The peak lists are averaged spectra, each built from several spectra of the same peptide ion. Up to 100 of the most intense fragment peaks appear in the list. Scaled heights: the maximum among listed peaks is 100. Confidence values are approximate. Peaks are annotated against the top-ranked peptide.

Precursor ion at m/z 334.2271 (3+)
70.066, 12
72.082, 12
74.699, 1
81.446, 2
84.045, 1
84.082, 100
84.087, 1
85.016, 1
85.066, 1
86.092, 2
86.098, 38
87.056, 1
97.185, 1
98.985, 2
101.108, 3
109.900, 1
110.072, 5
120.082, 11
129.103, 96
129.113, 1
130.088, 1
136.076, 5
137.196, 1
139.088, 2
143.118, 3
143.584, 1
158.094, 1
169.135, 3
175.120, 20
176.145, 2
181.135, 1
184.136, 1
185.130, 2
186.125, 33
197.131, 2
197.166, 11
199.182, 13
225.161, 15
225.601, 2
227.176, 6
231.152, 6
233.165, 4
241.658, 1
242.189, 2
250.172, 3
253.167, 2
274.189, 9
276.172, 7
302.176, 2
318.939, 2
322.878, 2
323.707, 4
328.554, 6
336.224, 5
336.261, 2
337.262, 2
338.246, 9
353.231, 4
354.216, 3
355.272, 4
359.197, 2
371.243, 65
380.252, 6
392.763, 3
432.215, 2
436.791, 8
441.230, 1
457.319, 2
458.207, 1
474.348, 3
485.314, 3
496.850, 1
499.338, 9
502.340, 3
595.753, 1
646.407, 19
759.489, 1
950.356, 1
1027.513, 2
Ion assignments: imm. P at 70.066, imm. V at 72.082, imm. K-NH3 at 84.082, imm. L/I at 86.098, a1 at 101.108, imm. F at 120.082, imm. R at 129.113, y1-NH3 at 158.094, b3-H2O^2 at 169.135, y1 at 175.120, y3^2 at 186.125, int(PV) at 197.131, int(LI-CO) at 199.182, b2-NH3 at 225.161, int(LI) at 227.176, y4-NH3^2 at 241.658, b2 at 242.189, y4^2 at 250.172, y2 at 274.189, int(FK) at 276.172, y5^2 at 323.707, p-NH3^3 at 328.554, b3-H2O at 337.262, b3-NH3 at 338.246, y3-H2O at 353.231, y3-NH3 at 354.216, b3 at 355.272, y3 at 371.243, y6^2 at 380.252, y7^2 at 436.791, a4 at 474.348, b4-NH3 at 485.314, y4 at 499.338, b4 at 502.340, y5 at 646.407, y6 at 759.489
Matches:
#1 KLIFKPVR | 0.99
Modified residues: none
Monoisotopic mass: 999.6593 Da
Explained intensity: 70%
Protein match: Uncharacterized HTH-type transcriptional regulator YihL (yihL, P0ACM9)
Position in protein: 179-186
Taxon: Escherichia coli

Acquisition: The sample analysed here came from Escherichia coli. Fragmented using HCD.